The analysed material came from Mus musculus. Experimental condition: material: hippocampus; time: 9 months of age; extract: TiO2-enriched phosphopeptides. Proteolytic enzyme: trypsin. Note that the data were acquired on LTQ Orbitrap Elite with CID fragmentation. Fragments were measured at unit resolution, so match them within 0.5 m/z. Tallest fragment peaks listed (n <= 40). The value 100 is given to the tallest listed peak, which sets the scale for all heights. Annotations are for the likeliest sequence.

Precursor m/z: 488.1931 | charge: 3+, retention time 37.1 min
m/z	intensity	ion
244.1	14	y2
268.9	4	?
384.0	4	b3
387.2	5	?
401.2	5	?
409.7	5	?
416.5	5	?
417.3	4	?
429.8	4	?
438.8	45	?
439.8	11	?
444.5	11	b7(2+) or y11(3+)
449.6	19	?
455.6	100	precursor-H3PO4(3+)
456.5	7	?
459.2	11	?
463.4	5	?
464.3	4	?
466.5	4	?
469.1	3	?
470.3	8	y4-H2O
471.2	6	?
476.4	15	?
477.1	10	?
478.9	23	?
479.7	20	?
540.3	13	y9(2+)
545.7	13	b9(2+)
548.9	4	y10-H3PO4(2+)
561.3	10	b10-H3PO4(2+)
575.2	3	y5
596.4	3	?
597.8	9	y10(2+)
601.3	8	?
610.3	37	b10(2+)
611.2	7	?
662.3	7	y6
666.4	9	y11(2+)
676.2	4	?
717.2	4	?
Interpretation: MHDS[Phospho]HLSSDEPK 0.95
Error: -1.4 ppm
Bond coverage: 7 of 11
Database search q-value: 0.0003
From protein: Excitatory amino acid transporter 2 (Slc1a2, P43006)
Protein positions: 18-29
Taxon: Mus musculus
Precursor neutral mass: 1461.557 Da
Order not shown by the fragments: S4-L6, S8-D9, P11-K12